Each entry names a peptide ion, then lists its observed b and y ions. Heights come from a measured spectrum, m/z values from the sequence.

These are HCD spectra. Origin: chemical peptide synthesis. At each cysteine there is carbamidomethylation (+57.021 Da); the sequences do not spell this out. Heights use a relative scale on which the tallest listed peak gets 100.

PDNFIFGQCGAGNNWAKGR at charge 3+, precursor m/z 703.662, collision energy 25
175.119	2	y1
213.087	14	b2
232.140	10	y2
309.180	1	y5^2
327.130	22	b3
360.235	4	y3
366.201	1	y6^2
423.222	1	y7^2
431.272	6	y4
451.733	4	y8^2
474.198	27	b4
487.252	2	y9^2
515.763	4	y10^2
587.282	18	b5
595.778	11	y11^2
617.352	4	y5
659.807	6	y12^2
688.318	46	y13^2
731.395	4	y6
734.351	9	b6
761.852	100	y14^2
791.372	1	b7
818.394	47	y15^2
845.438	3	y7
891.928	15	y16^2
902.459	8	y8
919.431	3	b8
948.950	27	y17^2
973.496	4	y9
1006.463	20	y18^2
1030.518	8	y10
1079.462	1	b9
1190.548	5	y11
1207.520	1	b11
1264.542	1	b12
1375.628	2	y13
1522.697	2	y14

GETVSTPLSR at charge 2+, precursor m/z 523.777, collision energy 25
175.119	1	y1
187.071	19	b2
262.151	1	y2
287.171	1	y5^2
288.119	28	b3
330.687	1	y6^2
375.235	1	y3
380.222	1	y7^2
387.187	8	b4
430.745	10	y8^2
472.288	30	y4
474.219	3	b5
573.336	21	y5
575.267	2	b6
660.367	100	y6
672.320	1	b7
759.436	20	y7
785.404	1	b8
860.484	13	y8
872.436	1	b9

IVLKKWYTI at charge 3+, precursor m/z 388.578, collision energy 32
132.102	100	y1
213.160	49	b2
233.150	33	y2
419.745	11	y6^2
476.287	23	y7^2
525.821	12	y8^2
710.387	29	y5
838.482	58	y6
951.566	10	y7

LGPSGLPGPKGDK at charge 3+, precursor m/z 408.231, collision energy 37
147.113	29	y1
171.113	13	b2
319.161	12	y3
349.695	48	y7^2
355.198	7	b4
412.219	5	b5
447.256	6	y4
478.264	8	y10^2
544.309	20	y5
601.330	32	y6
698.383	100	y7
811.467	4	y8
868.489	5	y9
955.521	9	y10